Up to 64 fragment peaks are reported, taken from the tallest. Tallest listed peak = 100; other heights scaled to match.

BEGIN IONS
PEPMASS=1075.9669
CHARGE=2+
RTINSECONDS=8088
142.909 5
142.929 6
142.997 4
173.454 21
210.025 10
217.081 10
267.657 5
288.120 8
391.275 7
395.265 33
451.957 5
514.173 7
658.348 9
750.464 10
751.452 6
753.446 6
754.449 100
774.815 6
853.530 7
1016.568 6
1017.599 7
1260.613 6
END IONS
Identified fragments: b2 at 217.081, b3 at 288.120, y3 at 395.265, b5-H2O at 514.173, y6 at 754.449, y7 at 853.530, y8 at 1016.568
Sequence: SEAEDEDDEDYVPYVPLR(+10.01) (confidence 90%)
Chemical formula: C86[13C]6H133N17[15N]4O38
Monoisotopic mass: 2149.9203 Da
Share of listed intensity explained: 60%
Bond coverage: 6 of 17
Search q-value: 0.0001
From protein: Probable ATP-dependent RNA helicase DDX41 (DDX41, Q9UJV9)
Location: 23-40
Measured neutral mass: 2149.919 Da
Residues whose order the peaks leave open: S1-E2, E4-D10, P13-V15, P16-R18

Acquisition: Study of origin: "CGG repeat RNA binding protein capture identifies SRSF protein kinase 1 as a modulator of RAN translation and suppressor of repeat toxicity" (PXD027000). The sample material stems from Homo sapiens. The sample: strain: HEK293T; material: cells; extract: FLAG pull-down of PP7-tagged RNA. The peptides come from proteins digested with trypsin. Precursors were fragmented using HCD; instrument: Orbitrap Fusion.